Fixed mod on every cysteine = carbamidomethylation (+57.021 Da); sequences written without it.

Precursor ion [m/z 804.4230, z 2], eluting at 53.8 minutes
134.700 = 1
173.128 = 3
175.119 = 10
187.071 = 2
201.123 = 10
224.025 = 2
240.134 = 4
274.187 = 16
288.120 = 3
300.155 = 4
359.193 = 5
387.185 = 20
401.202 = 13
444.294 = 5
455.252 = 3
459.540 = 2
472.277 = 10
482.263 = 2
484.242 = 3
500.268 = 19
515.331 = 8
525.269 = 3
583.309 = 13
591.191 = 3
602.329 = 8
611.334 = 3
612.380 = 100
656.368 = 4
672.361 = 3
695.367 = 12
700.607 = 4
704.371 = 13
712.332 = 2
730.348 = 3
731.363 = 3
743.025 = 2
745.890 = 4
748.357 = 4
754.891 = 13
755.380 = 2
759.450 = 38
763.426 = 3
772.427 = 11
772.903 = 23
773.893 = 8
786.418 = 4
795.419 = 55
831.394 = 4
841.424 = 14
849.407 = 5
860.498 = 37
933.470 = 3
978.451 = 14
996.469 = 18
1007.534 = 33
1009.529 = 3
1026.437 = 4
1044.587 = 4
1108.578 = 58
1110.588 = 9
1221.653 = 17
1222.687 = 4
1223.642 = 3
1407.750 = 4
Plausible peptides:
  VTGELTM[+15.9949]TFPAGIVR, 0.99
Calculated mass: 1606.8389 Da | Share of listed intensity explained: 84% | Bond coverage: 12 of 14 | Protein match: F-BAR domain only protein 1 (FCHO1, O14526) | Species: Homo sapiens | Order not fixed by the main ion series: G3-E4, G12-I13
Ions assigned: 173.128 a2, 175.119 y1, 187.071 GE internal, 201.123 b2, 240.134 b3-H2O, 274.187 y2, 288.120 TGE internal, 300.155 GEL internal, 359.193 a4, 387.185 b4, 401.202 TGEL internal, 444.294 y4, 472.277 a5, 482.263 b5-H2O, 500.268 b5, 515.331 y5, 583.309 b6-H2O, 602.329 y11-H2O++, 611.334 y11++, 612.380 y6, 695.367 y13-H2O++, 704.371 y13++, 730.348 b7-H2O, 745.890 y14-H2O++, 748.357 b7, 754.891 y14++, 759.450 y7, 772.427 p-CH4SO++, 795.419 p-H2O++, 831.394 b8-H2O, 849.407 b8, 860.498 y8, 978.451 b9-H2O, 996.469 b9, 1007.534 y9, 1044.587 y10-CH4SO, 1108.578 y10, 1221.653 y11, 1407.750 y13

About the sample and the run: The sample derives from Homo sapiens. Protease used: trypsin. Method used for fragmentation: HCD.